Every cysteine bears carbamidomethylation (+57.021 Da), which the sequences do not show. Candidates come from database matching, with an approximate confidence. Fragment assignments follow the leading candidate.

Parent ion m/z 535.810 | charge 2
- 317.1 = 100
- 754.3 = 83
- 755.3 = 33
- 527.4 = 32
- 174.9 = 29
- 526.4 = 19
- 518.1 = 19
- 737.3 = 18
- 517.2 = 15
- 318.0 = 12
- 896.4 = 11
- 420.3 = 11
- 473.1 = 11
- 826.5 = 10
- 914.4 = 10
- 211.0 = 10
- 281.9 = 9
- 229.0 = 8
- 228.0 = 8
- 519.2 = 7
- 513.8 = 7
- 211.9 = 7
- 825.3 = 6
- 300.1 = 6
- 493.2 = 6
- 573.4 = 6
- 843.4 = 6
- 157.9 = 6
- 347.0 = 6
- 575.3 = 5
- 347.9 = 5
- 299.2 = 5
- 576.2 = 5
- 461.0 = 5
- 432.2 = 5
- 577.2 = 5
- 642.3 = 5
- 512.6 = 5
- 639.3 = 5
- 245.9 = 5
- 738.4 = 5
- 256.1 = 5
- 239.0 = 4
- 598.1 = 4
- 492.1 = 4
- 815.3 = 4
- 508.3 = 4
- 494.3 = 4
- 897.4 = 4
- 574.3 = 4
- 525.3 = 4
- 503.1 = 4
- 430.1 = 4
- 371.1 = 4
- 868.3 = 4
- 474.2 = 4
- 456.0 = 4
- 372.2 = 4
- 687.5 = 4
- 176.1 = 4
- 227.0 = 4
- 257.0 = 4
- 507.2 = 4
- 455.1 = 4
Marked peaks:
157.9	y(1)-NH3
174.9	y(1)
229.0	y(2)-NH3
239.0	b(2)-NH3
256.1	b(2)
299.2	y(3)-H2O
317.1	y(3)
432.2	y(4)
455.1	b(4)
503.1	y(5)
598.1	y(6)-H2O
639.3	b(6)
737.3	b(7)-NH3
738.4	b(7)-NH3+i
754.3	b(7)
755.3	b(7)+i
815.3	y(8)
825.3	b(8)
868.3	a(9)
896.4	b(9)
914.4	y(9)
Likeliest peptide: RVQALADAAR
P(correct): 0.99
Modifications: none; Monoisotopic mass: 1069.5992 Da; Intensity explained: 53%; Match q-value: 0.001; Protein match: Large ribosomal subunit protein uL18 (rplR, P0C020); Residues: 102-111; Organism: Escherichia coli

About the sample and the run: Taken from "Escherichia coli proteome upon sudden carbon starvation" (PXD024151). The sample comes from Escherichia coli. Sample details: material: cells. The protease used was trypsin. The peptide ions were fragmented by CID; the mass spectrometer was LTQ Orbitrap Elite. Expect fragment mass errors of up to 0.5 m/z.